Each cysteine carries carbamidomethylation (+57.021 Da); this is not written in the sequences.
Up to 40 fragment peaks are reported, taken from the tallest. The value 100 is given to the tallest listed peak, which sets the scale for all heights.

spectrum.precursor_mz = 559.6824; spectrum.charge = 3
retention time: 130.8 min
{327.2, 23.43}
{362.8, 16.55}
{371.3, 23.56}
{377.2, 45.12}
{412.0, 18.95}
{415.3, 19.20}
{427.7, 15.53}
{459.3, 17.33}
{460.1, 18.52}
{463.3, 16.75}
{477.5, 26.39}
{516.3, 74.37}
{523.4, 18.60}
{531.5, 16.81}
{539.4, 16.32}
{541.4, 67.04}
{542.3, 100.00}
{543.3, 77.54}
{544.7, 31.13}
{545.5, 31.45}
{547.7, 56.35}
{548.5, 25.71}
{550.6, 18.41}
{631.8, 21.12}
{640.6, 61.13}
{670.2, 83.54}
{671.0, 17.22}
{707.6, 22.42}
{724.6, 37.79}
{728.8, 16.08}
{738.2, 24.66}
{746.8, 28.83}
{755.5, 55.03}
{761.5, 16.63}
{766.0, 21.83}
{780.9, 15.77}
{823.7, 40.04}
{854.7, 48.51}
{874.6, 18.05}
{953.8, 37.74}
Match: LAVIGNGVVVDPVALLK (prob. 0.90)
Modifications: none
Molecular formula: C78H137N19O21
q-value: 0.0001
Precursor neutral mass: 1676.025 Da
Stretches of unproven order: L1-V8, P12-L16
Peak assignments:
ion	m/z
b8 2+	362.8
y9 2+	477.5
b6-H2O	550.6
y6	640.6
b8	724.6
y15-H2O 2+	738.2
y7	755.5
b16 2+	766.0
b9	823.7
y8	854.7
y9	953.8

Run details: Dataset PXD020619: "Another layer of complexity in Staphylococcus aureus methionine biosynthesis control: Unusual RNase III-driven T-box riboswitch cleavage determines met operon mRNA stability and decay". The sample under study is from Staphylococcus aureus subsp. aureus str. Newman. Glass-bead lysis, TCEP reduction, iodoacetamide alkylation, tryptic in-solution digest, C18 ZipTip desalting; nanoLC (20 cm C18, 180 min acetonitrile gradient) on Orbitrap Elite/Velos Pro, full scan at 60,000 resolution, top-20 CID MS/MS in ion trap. The proteins were cleaved with trypsin. For these spectra the fragmentation method was CID. Expect fragment mass errors of up to 0.5 m/z.